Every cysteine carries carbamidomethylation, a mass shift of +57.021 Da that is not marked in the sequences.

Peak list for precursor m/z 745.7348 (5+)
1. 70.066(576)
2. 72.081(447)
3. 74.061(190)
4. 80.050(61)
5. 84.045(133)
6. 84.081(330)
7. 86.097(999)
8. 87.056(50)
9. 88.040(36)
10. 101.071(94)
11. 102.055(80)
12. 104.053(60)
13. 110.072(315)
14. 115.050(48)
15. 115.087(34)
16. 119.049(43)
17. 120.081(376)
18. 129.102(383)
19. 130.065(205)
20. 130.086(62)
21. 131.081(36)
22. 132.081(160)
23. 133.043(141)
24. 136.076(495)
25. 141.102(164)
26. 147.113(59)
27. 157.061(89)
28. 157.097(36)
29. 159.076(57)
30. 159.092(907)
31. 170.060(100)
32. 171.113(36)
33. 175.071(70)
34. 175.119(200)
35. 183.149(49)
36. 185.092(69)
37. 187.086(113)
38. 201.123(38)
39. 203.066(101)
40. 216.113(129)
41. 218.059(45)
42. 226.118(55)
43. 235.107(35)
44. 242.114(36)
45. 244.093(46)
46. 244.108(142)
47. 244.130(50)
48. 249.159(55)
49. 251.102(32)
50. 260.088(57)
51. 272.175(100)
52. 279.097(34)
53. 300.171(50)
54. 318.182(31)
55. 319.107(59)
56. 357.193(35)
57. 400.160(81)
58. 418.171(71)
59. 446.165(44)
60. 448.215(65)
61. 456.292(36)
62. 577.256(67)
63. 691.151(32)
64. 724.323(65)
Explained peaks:
ion	m/z
imm(P)	70.066
imm(T)	74.061
imm(E-H2O)	84.045
imm(K-NH3)	84.081
imm(L/I)	86.097
imm(D)	88.040
imm(E)	102.055
imm(H)	110.072
imm(F)	120.081
internal GT-CO	131.081
imm(C(cam))	133.043
imm(Y)	136.076
internal GT	159.076
imm(W)	159.092
a2	175.071
y1	175.119
b2	203.066
internal GW-CO	216.113
internal CG	218.059
internal GW	244.108
internal DK	244.130
internal DY-CO	251.102
b3	260.088
internal WL-CO	272.175
internal DY	279.097
internal WL	300.171
internal LFG	318.182
internal CGT	319.107
internal GWL	357.193
a4	418.171
b4	446.165
y4	448.215
y5	577.256
y6	724.323
Possible peptides:
* SDGWLWCGTTTDYDKDKLFGFCPLHFEGSER (0.60)
* something else (0.40)

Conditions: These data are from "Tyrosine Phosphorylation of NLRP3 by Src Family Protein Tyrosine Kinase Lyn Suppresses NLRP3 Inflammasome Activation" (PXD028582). The biological source of the sample is Mus musculus. The proteins had been digested by trypsin. The measurements were made on Q Exactive HF.